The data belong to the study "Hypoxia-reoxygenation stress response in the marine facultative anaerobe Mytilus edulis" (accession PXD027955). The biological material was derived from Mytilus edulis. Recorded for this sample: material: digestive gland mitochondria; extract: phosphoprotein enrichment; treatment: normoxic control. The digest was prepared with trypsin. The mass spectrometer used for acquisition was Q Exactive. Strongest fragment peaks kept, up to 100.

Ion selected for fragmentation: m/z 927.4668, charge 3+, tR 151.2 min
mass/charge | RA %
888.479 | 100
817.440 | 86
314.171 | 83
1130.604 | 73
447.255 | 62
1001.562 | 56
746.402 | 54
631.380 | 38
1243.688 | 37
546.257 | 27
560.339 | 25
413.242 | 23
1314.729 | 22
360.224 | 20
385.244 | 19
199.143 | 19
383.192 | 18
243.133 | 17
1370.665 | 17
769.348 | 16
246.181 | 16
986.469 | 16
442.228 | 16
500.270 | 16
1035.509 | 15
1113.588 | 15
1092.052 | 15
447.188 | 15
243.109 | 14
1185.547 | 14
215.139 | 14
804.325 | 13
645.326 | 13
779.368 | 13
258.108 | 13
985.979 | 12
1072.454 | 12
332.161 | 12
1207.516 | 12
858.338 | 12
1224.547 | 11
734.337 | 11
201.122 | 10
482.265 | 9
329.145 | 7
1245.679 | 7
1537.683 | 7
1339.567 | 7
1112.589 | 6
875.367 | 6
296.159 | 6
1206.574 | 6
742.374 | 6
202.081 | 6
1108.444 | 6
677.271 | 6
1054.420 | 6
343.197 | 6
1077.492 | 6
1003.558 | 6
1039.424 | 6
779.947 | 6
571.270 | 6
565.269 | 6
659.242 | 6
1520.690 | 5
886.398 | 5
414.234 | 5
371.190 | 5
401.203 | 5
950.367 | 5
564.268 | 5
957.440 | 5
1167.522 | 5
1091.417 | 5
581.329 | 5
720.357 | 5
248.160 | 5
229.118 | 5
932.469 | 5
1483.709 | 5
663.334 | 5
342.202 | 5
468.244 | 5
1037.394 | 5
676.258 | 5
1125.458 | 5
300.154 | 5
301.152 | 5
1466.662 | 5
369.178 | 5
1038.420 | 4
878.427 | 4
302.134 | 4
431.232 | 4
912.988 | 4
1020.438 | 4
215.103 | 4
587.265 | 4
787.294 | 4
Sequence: VVDVSYGGENGFNQAIELAADALSNVK
Confidence: 99%
Other possibilities: n/a
Modified residues: none | Elemental formula: C121H190N32O43 | Error: +4.4 ppm | Cleavages seen: 20 of 26 | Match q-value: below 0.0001 | Source protein: Eukaryotic peptide chain release factor subunit 1 (MEDL_37556, A0A8S3STS9) | Location: 255-281 | Protein's organism: Mytilus edulis | Observed mass: 2779.379 Da
Interpreted peaks: 246.181 is y2; 360.224 is y3; 447.255 is y4; 560.339 is y5; 631.380 is y6; 746.402 is y7; 817.440 is y8; 888.479 is y9; 1001.562 is y10; 1130.604 is y11; 1243.688 is y12; 1314.729 is y13; 199.143 is b2; 314.171 is b3; 413.242 is b4; 500.270 is b5; 663.334 is b6; 720.357 is b7; 1077.492 is b11; 1224.547 is b12; 1466.662 is b14; 1537.683 is b15; 343.197 is y3-NH3; 1112.589 is y11-H2O; 1113.588 is y11-NH3; 296.159 is b3-H2O; 482.265 is b5-H2O; 645.326 is b6-H2O; 1207.516 is b12-NH3; 385.244 is a4; 201.122 is int. LS; 202.081 is int. SN; 215.103 is int. VD; 215.139 is int. IE-CO; 243.109 is int. NQ; 243.133 is int. IE; 258.108 is int. AAD; 300.154 is int. DAL; 301.152 is int. SNV; 302.134 is int. DVS; 329.145 is int. AADA; 371.190 is int. LAAD; 401.203 is int. VDVS; 414.234 is int. LSNV; 442.228 is int. QAIE